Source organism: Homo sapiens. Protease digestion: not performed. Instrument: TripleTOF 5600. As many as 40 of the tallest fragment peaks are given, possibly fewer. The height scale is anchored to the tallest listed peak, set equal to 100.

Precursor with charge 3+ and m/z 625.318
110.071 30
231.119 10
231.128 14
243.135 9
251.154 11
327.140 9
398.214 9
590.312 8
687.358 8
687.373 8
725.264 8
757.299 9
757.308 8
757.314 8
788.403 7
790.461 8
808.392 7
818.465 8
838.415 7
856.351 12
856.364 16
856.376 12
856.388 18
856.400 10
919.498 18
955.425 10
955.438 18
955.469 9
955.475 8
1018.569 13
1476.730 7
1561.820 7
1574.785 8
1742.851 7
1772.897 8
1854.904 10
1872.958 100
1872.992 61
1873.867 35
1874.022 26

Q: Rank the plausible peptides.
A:
1. TPNDLKHLVVDEDHEL (prob. 99%)

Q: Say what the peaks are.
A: [(110.071, "imm. H"), (243.135, "y2-H2O"), (398.214, "y3"), (757.299, "y6"), (788.403, "b7-H2O"), (838.415, "y14²⁺"), (856.364, "y7"), (919.498, "b8"), (955.438, "y8"), (1018.569, "b9"), (1476.730, "b13"), (1561.820, "y13"), (1742.851, "b15"), (1772.897, "y15")]